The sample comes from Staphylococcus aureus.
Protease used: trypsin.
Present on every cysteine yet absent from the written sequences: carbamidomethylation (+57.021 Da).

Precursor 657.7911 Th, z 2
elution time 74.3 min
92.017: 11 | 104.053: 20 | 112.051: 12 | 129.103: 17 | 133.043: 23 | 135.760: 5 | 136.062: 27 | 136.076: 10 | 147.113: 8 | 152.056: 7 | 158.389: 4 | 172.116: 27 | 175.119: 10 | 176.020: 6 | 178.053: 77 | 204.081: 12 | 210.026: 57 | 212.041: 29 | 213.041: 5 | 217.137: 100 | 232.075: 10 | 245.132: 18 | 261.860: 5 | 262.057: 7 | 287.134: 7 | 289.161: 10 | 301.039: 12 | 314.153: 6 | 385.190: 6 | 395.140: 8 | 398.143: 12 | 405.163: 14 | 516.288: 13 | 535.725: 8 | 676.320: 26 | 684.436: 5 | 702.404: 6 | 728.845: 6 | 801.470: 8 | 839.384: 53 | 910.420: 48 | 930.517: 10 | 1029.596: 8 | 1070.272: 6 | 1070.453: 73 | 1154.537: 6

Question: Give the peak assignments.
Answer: 104.053 is imm(M), 133.043 is imm(C(cam)), 136.076 is imm(Y), 175.119 is y1+, 204.081 is internal-CA-CO, 217.137 is a2+, 232.075 is internal-CA, 245.132 is b2+, 289.161 is y2+, 395.140 is internal-CAY, 405.163 is b3+, 516.288 is y4+, 535.725 is y8++, 676.320 is y5+, 839.384 is y6+, 910.420 is y7+, 1070.453 is y8+

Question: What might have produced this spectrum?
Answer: MICAYCNINR
Reliability: 0.99

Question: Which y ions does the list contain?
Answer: y1, y2, y4, y5, y6, y7 and y8.

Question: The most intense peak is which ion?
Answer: The ion at m/z 217.137 is a2+, corresponding to the first 2 residues (MI), charge 1+, minus CO.

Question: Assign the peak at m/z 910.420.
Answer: That peak, m/z 910.420, is y7+: the last 7 residues (AYCNINR), charge 1+.

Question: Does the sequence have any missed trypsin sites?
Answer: It has none.